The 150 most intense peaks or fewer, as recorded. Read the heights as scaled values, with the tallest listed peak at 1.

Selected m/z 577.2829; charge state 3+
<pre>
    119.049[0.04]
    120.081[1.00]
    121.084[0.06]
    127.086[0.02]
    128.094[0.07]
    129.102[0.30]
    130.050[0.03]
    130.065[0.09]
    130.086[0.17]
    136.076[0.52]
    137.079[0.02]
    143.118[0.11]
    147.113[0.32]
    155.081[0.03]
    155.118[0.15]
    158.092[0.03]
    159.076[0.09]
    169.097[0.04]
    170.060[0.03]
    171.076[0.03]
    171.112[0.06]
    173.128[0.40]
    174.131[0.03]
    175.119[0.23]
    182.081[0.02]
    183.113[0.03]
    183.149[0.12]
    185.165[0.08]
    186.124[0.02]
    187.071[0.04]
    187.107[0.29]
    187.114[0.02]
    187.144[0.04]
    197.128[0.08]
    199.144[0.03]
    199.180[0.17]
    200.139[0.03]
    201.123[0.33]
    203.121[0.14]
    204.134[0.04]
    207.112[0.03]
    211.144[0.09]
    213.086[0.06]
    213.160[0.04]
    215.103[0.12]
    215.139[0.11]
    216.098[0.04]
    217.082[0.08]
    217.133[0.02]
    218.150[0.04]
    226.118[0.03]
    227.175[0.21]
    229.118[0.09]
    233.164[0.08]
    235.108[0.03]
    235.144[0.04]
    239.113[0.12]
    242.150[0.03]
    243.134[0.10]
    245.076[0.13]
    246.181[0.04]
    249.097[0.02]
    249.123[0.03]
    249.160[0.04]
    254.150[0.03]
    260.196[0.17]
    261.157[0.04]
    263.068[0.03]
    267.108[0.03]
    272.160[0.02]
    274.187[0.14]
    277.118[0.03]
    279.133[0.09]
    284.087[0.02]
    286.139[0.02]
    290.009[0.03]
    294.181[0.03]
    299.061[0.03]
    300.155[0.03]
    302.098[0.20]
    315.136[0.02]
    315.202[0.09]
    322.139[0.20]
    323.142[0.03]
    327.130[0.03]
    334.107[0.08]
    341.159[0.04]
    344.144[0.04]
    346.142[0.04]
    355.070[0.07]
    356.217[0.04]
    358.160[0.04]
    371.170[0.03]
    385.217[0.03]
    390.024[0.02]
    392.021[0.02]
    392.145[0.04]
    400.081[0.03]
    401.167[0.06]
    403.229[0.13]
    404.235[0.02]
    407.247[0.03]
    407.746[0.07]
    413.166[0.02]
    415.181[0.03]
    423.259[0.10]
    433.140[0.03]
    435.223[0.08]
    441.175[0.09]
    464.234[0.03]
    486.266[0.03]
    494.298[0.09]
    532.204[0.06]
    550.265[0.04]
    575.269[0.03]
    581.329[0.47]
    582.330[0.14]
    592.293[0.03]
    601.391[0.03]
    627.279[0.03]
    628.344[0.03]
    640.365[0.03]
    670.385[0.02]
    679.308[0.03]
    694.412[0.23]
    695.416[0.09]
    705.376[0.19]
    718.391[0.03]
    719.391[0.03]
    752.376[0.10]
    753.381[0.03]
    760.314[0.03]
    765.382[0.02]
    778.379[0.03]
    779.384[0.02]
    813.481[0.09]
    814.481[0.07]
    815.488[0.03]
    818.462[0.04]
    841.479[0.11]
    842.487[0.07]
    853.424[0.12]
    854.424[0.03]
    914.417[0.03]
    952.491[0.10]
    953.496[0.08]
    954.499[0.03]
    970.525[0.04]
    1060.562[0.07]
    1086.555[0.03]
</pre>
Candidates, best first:
1. VMDGEIDEFISAYLK | 99%
Modified residues: none
Formula: C78H120N16O26S
Calculated monoisotopic mass: 1728.8280 Da
Backbone bonds with an ion: 10 of 14
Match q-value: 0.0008
Protein match: Peptide chain release factor 2 (prfB, L7VLT0)
Location: 320-334
Organism: Thermoclostridium stercorarium
Residues the ladder does not order: V1-D3, G4-E5, I6-D7
Annotation:
mz,ion
147.11,y1
260.20,y2
423.26,y3
494.30,y4
581.33,y5
694.41,y6
841.48,y7
970.53,y8
346.14,b3
532.20,b5
760.31,b7
129.10,y1-H2O
130.09,y1-NH3
627.28,b6-H2O
203.12,a2
254.15,internal ISA-H2O
272.16,internal ISA
284.09,internal DGE-H2O
300.16,internal GEI
302.10,internal DGE
322.14,internal SAY
358.16,internal EID
392.15,internal DEF
415.18,internal DGEI
433.14,internal MDGE
435.22,internal ISAY
120.08,Imm-F
136.08,Imm-Y
121.08,Imm-F isotope
137.08,Imm-Y isotope
323.14,internal SAY isotope
582.33,y5 isotope
695.42,y6 isotope
842.49,y7 isotope

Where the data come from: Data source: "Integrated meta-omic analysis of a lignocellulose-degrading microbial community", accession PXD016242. The sample: organism: SEM1b microbial consortium (Ruminiclostridium thermocellum, Coprothermobacter proteolyticus, Methanothermobacter thermautotrophicus and others); material: cells from culture; medium: spruce cellulose medium; time: 13 h. The proteins were cleaved with trypsin. Spectra from Q Exactive, fragmentation method HCD.